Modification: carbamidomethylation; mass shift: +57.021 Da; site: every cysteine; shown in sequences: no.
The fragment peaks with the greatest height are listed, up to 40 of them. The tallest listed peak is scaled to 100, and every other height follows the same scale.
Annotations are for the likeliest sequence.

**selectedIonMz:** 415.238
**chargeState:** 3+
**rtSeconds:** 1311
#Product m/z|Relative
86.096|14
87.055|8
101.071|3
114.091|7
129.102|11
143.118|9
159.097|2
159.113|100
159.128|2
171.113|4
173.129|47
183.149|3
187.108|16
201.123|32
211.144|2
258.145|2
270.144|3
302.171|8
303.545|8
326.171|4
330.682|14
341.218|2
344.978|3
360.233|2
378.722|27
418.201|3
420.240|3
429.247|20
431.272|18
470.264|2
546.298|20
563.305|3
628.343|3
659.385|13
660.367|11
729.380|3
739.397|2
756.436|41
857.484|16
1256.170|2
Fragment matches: 360.23 y3 +GRK | 431.27 y4 +A | 546.30 y5 +D | 659.39 y6 +L | 756.44 y7 +P | 378.72 y7^2 | 857.48 y8 +T | 429.25 y8^2 | 187.11 b2 +SV | 129.10 y1-H2O | 420.24 y8-H2O^2 | 270.14 b3-H2O | 470.26 b5-H2O | 159.11 a2 | 173.13 internal VT-CO | 183.15 internal PL-CO | 201.12 internal VT | 211.14 internal PL | 302.17 internal TVT | 326.17 internal PLD | 86.10 immonium L/I
Sequence: SVTVTPLDAGRK
Confidence: 99%
Alternative assignments: -
Formula: C53H94N16O18; Explained intensity: 81%; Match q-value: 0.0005; Protein: Tenascin-X (TNXB, P22105); Observed mass: 1242.692 Da

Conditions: The sample was taken from Homo sapiens. Human aortic valve leaflets from heart transplant donors (controls) and from patients with calcific aortic valve disease, the latter split into noncalcified and calcified regions, were profiled by extracellular matrix proteomics to study hyalectan remodelling. This dataset holds the guanidine hydrochloride (core matrisome) extracts. The sample: material: aortic valve leaflet; extract: 4 M guanidine hydrochloride extract (core matrisome), deglycosylated. The peptides come from proteins digested with trypsin. Instrument used: Q Exactive HF. Fragmentation used: HCD.